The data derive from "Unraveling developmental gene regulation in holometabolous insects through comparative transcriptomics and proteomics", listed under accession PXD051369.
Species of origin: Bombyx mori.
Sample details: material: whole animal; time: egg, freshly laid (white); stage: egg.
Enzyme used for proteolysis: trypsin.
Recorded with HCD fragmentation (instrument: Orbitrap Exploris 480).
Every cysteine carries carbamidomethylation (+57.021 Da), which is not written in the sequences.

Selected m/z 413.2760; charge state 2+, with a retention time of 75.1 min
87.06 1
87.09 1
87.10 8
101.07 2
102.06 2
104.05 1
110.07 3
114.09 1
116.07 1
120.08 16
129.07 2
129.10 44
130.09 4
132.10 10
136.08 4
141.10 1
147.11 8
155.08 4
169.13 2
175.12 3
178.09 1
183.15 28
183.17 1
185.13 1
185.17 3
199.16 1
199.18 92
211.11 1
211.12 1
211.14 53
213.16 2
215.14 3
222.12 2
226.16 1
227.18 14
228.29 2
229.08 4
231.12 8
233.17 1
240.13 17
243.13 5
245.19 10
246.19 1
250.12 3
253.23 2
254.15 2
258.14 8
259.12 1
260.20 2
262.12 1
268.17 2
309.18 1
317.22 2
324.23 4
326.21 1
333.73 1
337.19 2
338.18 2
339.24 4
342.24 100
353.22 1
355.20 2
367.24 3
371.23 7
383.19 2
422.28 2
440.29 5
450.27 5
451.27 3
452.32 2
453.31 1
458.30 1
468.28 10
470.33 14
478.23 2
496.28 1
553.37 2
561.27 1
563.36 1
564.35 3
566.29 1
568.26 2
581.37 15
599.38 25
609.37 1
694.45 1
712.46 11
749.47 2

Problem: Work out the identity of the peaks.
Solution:
132.10: y1
245.19: y2
342.24: y3
470.33: y4
599.38: y5
712.46: y6
227.18: b2
581.37: b5
694.45: b6
114.09: y1-H2O
324.23: y3-H2O
452.32: y4-H2O
563.36: b5-H2O
199.18: a2
553.37: a5
183.15: int PL-CO
211.14: int PL
215.14: int IE-CO
226.16: int KP
240.13: int EK-H2O
243.13: int IE
258.14: int EK
337.19: int EKP-H2O
339.24: int KPL
353.22: int IEK-H2O
355.20: int EKP
371.23: int IEK
468.28: int IEKP
102.06: immonium E

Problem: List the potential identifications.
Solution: LIEKPLL
Match probability: 0.99
Close rivals: none

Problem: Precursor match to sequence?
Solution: Calculated m/z: 413.2758; error: +0.4 ppm.

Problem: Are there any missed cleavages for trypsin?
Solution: None present.

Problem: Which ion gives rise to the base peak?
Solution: At m/z 342.24 the ion is y3, which denotes the last 3 residues (PLL), charge 1+.